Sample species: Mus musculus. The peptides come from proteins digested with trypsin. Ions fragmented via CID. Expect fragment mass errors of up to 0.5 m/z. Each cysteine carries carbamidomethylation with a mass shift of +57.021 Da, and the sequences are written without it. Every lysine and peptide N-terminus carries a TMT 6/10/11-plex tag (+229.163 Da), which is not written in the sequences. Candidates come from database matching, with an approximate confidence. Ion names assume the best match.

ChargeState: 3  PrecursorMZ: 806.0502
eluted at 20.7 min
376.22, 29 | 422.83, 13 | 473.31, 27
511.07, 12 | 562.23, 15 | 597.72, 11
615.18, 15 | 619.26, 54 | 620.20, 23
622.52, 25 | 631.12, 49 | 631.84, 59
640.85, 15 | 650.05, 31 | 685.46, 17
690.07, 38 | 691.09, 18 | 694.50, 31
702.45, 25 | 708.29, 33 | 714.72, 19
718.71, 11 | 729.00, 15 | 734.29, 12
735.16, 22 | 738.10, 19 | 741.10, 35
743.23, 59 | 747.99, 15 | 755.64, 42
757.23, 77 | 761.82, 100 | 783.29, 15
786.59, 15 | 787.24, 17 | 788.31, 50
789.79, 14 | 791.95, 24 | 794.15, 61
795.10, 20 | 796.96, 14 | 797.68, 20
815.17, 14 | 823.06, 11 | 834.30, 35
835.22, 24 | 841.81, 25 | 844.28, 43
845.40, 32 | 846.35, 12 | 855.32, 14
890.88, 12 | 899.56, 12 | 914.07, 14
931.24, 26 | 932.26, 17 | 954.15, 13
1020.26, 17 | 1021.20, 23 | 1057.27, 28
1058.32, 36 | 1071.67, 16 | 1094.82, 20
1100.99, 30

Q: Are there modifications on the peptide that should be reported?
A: Yes, it is modified: phosphorylation on S11.

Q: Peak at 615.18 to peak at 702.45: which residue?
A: They sit 87.27 apart, and that matches serine (S) (residue mass 87.03).

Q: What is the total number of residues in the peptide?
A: The peptide has 23 residues.

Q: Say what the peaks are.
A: 376.22 [y1+ +K], 562.23 [y3+ +GE], 619.26 [y4+ +G], 690.07 [y5+ +A], 834.30 [y7+ +GS], 1020.26 [y9+ +GE], 631.12 [y12++ +PGS], 714.72 [y13++ +S(+79.97)], 743.23 [y14++ +G], 786.59 [y15++ +S], 1058.32 [y22++], 615.18 [b5+], 702.45 [b6+ +S], 844.28 [b8+ +AA], 931.24 [b9+ +S], 791.95 [b16++], 899.56 [b19++ +GSA], 620.20 [y4+ iso1], 691.09 [y5+ iso1], 835.22 [y7+ iso1], 932.26 [b9+ iso1]

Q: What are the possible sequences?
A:
* AATAASAASGS(+79.97)PGSGEGSAGGEK (good)

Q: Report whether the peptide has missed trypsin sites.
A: None present.

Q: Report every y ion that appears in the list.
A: y1, y3, y4, y5, y7, y9, y12, y13, y14, y15 and y22.